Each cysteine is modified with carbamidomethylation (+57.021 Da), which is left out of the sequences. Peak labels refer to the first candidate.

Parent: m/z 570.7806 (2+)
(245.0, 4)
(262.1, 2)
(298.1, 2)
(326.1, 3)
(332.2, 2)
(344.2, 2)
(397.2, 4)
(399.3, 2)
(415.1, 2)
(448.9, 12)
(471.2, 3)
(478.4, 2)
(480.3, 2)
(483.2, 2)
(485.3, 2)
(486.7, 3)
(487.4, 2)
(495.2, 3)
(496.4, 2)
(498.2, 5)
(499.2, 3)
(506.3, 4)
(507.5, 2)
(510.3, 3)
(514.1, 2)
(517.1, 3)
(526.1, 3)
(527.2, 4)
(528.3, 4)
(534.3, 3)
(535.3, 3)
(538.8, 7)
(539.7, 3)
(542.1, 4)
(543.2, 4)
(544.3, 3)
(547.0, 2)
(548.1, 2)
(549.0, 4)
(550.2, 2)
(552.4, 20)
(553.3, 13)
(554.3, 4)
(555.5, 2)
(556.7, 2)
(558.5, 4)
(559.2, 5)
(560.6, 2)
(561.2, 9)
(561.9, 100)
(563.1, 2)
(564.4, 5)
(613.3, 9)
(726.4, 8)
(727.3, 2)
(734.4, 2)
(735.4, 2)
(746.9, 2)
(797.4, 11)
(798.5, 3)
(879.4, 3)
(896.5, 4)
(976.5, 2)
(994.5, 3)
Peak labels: y(2)+ +DK at 262.1, y(4)+ +HV at 498.2, y(5)+ +D at 613.3, y(6)+ +L at 726.4, y(7)+ +A at 797.4, y(8)+ +V at 896.5, y(8)++ at 448.9, b(2)+ +ED at 245.0, b(4)+ +VA at 415.1, b(5)+ +L at 528.3, y(4)-H2O+ at 480.3, b(3)-H2O+ at 326.1, b(4)-H2O+ at 397.2, b(5)-H2O+ at 510.3, b(9)-H2O+ at 976.5, prec-H2O++ at 561.9, y(6)+ iso1 at 727.3, y(7)+ iso1 at 798.5
Leading candidate: EDVALDHVDK, probability 99%
Calculated mass: 1139.5459 Da | Error: +0.7 ppm | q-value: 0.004 | Measured neutral mass: 1139.547 Da | Peptide ends: one end was not made by the enzyme | Order taken from the database: E1-D2, H7-V8, D9-K10

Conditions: The sample: run type: standard; material: synthetic tryptic peptide pool. The instrument was Orbitrap Fusion ETD, and the fragmentation method was CID. Expect fragment mass errors of up to 0.5 m/z. The sample consists of synthetic peptides.